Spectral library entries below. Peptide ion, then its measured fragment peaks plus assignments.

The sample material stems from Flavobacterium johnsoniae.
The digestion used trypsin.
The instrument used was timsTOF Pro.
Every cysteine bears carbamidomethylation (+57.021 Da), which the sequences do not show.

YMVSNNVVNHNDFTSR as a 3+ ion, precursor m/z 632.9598
219.114  5 | 220.121  1 | 267.114  15 <a2> | 295.110  9 <b2> | 297.107  1 | 394.184  4 <b3>
415.192  2 <internal VSNN> | 427.229  1 <internal NNVV> | 433.186  1 | 438.701  2 <y7²⁺> | 481.210  1 <b4> | 514.262  3
534.927  1 <y14³⁺> | 550.748  1 | 568.261  1 | 572.932  1 | 574.274  2 | 595.286  2
614.328  1 | 615.944  1 | 618.964  2 | 621.608  2 | 627.609  2 | 691.811  2
692.272  1 <b6-NH3> | 700.325  3 <y12-NH3²⁺> | 739.345  2 <y6> | 743.340  1 <y13-H2O²⁺> | 743.851  4 <y13-NH3²⁺> | 784.859  1
831.361  4 | 859.387  2 | 876.381  1 <y7> | 990.441  12 <y8> | 992.454  2 | 1089.509  10 <y9>
1099.502  1 | 1264.652  2 | 1302.639  6 <y11> | 1312.596  2 | 1416.659  15 <y12> | 1427.642  4
1503.702  67 <y13> | 1513.649  3 | 1585.731  7 <y14-NH3> | 1602.766  100 <y14> | 1603.715  6 | 1733.807  17 <y15>
1897.883  20
Conf.: near certain, 99%

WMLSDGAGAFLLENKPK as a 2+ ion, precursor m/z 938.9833
244.167  26 <y2> | 290.145  43 | 318.129  14 <b2> | 357.181  21 | 399.191  16 | 423.985  16
440.221  4 | 469.246  28 | 485.269  25 <internal LENK> | 486.305  14 <y4> | 490.933  8 | 529.285  17
559.271  15 | 570.240  19 | 574.278  11 | 576.169  27 | 576.888  4 | 595.350  20
615.343  9 <y5> | 616.345  27 | 617.297  36 | 622.852  18 <y12²⁺> | 630.232  22 | 633.273  24 <b5>
673.270  18 | 677.818  33 | 701.343  16 | 704.320  18 | 706.898  29 | 720.341  18
724.388  24 | 727.407  44 | 734.781  14 | 761.328  6 <b7> | 780.916  6 | 801.323  7
814.420  13 | 818.324  24 | 820.364  13 | 823.378  12 | 841.519  21 <y7> | 846.442  20
873.508  26 | 875.502  23 | 889.378  3 <b9> | 891.396  26 | 892.460  29 | 925.369  19
926.444  14 | 930.468  21 <precursor-NH3²⁺> | 930.979  49 | 931.970  8 | 988.569  11 <y8> | 1043.202  22
1116.642  37 <y10> | 1138.380  3 | 1245.596  23 | 1246.737  5 | 1359.698  17 | 1446.754  16 <y14>
1447.757  18 <y14 M+1> | 1489.724  4 | 1559.848  100 <y15> | 2089.059  37
Conf.: near certain, 99%

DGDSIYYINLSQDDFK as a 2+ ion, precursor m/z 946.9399
288.079  5 <b3> | 329.145  3 | 347.119  5 <a4> | 357.108  10 <b4-H2O> | 375.116  11 <b4> | 383.155  4
409.215  4 <y3> | 424.181  10 | 440.221  4 <internal IYY> | 442.200  7 | 451.164  6 | 460.204  37 <a5>
470.189  37 <b5-H2O> | 475.149  4 | 479.208  5 | 488.200  28 <b5> | 491.204  3 | 524.234  11 <y4>
527.245  4 | 568.203  4 | 588.234  13 | 605.250  4 | 606.270  7 | 615.243  8
623.262  8 | 625.285  3 | 633.252  20 <b6-H2O> | 651.280  37 | 660.296  3 | 720.313  4
723.349  6 | 739.330  44 <y6> | 786.318  9 | 796.318  10 <b7-H2O> | 814.330  32 <b7> | 815.174  3
852.404  14 <y7> | 858.387  4 | 866.437  4 | 881.406  4 | 888.005  3 | 896.462  3
899.401  6 | 903.916  3 | 909.371  6 | 915.971  3 | 925.406  6 | 927.395  17 <b8>
935.178  3 | 949.991  4 | 960.472  7 | 966.451  62 <y8> | 996.426  3 | 1013.467  3
1041.465  8 <b9> | 1064.500  4 | 1079.539  41 <y9> | 1082.503  6 | 1154.532  4 <b10> | 1242.603  47 <y10>
1405.668  35 <y11> | 1875.833  32 | 1877.849  10 | 1892.856  100 <precursor>
Conf.: near certain, 99%

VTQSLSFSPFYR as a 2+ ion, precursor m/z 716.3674
299.133  6 <internal TQS-H2O> | 311.166  10 | 313.174  3 | 317.145  4 <internal TQS> | 398.204  9 <b4-H2O> | 400.255  5
412.221  5 | 414.204  3 | 416.214  9 <b4> | 430.223  3 | 432.189  3 | 483.290  10
493.266  6 | 501.297  6 | 511.290  14 <b5-H2O> | 516.276  4 | 518.275  4 | 529.298  5 <b5>
543.270  3 <y9-H2O²⁺> | 565.284  4 | 580.325  4 | 582.304  36 <y4> | 598.321  5 <b6-H2O> | 614.289  3
617.313  4 | 621.304  3 | 647.352  3 | 649.818  3 | 658.331  6 | 669.336  62 <y5>
671.337  3 | 708.364  3 | 710.372  7 | 712.400  3 | 718.070  26 | 718.403  9
727.371  4 | 745.395  3 <b7-H2O> | 759.386  3 | 761.348  7 | 816.407  29 <y6> | 841.477  3
848.952  3 | 856.439  3 | 857.391  3 | 885.428  3 <y7-H2O> | 896.952  10 | 903.438  100 <y7>
985.471  3 | 997.504  5 | 999.488  4 <y8-NH3> | 1016.518  33 <y8> | 1034.532  3 | 1099.550  4
1103.553  49 <y9> | 1213.609  32 <y10-H2O> | 1214.576  16 <y10-NH3> | 1231.615  46 <y10> | 1332.658  15 <y11> | 1413.714  3
1634.852  3 | 1809.876  5 | 1824.012  4 | 1939.053  9
Conf.: near certain, 99%

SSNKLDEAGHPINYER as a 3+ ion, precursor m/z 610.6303
226.117  3 | 244.145  1 | 272.172  4 | 304.165  1 <y2> | 354.176  5 | 359.205  5
396.205  8 <y6²⁺> | 420.224  1 | 452.205  1 | 460.253  4 | 464.733  3 <y7²⁺> | 467.222  2 <y3>
506.188  2 | 510.193  2 | 513.284  2 | 517.202  2 | 526.593  2 | 528.765  6 <y9²⁺>
530.297  5 <b5> | 535.742  2 | 557.303  22 | 576.284  4 | 581.268  12 <y4> | 582.624  3
625.290  2 | 638.150  2 | 648.173  3 | 650.799  4 <y11²⁺> | 651.296  6 | 666.216  2
694.353  7 <y5> | 708.849  2 | 756.351  1 <b7-H2O> | 774.375  3 <b7> | 791.404  38 <y6> | 793.402  3
815.382  1 | 820.892  2 | 828.398  4 <b15²⁺> | 867.407  2 | 869.331  8 | 889.290  1
902.427  11 <b9> | 928.464  3 <y7> | 983.363  3 | 985.477  2 <y8> | 987.447  2 | 993.377  2
995.453  1 | 1011.477  13 | 1021.407  3 | 1039.474  17 <b10> | 1168.549  4 <y10-NH3> | 1185.569  12 <y10>
1221.586  13 | 1283.564  6 <y11-NH3> | 1408.695  3 | 1413.677  21 <y12> | 1499.174  2 | 1541.786  7 <y13>
1655.805  11 <y14> | 1794.818  5 | 1812.865  18 | 1829.880  100 <precursor>
Conf.: near certain, 99%